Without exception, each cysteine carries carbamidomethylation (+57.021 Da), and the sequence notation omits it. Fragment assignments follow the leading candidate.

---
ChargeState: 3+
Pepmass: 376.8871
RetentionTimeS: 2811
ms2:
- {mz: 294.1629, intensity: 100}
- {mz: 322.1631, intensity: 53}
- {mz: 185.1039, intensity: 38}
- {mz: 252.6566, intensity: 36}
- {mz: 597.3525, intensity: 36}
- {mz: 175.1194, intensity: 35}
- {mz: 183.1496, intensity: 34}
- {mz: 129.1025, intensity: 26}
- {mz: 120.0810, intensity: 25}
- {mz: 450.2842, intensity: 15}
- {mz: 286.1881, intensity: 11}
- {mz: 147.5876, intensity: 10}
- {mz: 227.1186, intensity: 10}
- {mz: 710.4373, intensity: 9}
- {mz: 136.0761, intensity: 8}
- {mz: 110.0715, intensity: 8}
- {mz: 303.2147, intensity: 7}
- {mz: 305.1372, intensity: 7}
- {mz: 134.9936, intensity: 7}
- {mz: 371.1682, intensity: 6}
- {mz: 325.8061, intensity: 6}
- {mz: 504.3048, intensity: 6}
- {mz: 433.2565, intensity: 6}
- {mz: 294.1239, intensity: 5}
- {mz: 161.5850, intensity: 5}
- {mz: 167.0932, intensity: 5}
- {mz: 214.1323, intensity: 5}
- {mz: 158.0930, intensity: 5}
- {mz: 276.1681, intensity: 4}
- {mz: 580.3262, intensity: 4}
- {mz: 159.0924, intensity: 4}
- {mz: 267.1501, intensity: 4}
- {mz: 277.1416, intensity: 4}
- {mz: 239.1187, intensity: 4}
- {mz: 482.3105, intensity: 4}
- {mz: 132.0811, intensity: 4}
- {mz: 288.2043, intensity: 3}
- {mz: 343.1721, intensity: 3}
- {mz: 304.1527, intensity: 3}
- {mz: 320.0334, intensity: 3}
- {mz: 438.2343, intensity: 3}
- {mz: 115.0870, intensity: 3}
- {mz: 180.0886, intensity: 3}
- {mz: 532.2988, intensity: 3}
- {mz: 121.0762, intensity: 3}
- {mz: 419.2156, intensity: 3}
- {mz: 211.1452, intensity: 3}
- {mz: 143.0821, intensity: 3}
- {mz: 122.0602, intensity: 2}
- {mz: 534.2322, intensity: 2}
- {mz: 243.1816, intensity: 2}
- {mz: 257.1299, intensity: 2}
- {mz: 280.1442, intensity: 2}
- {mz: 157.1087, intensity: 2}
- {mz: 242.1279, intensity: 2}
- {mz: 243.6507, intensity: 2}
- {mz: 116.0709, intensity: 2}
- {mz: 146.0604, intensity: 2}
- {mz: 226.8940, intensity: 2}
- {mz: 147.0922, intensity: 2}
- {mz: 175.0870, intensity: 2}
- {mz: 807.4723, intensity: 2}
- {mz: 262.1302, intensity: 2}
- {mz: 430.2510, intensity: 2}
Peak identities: 322.1631 b2 | 185.1039 b1 | 597.3525 y4 | 175.1194 y1 | 183.1496 int PI-CO | 120.0810 imm. F | 450.2842 y3 | 286.1881 y2-NH3 | 710.4373 y5 | 110.0715 imm. H | 303.2147 y2 | 305.1372 b2-NH3 | 504.3048 a4 | 433.2565 y3-NH3 | 161.5850 b2^2 | 158.0930 y1-NH3 | 580.3262 y4-NH3 | 304.1527 b2-H2O | 532.2988 b4 | 419.2156 b3 | 211.1452 int PI | 157.1087 a1
Call: [+27.9949]-RHPIFFKR, probability 65%

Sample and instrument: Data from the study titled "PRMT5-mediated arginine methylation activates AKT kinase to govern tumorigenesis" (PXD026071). The sample originates from Homo sapiens. Recorded for this sample: strain: HEK293T; material: cells; genotype: HA-AKT1 overexpression; time: 48 h post transfection; extract: HA immunoprecipitation, AKT1 gel band. The sample was digested using trypsin. Precursors were fragmented using HCD; instrument: Orbitrap Fusion Lumos.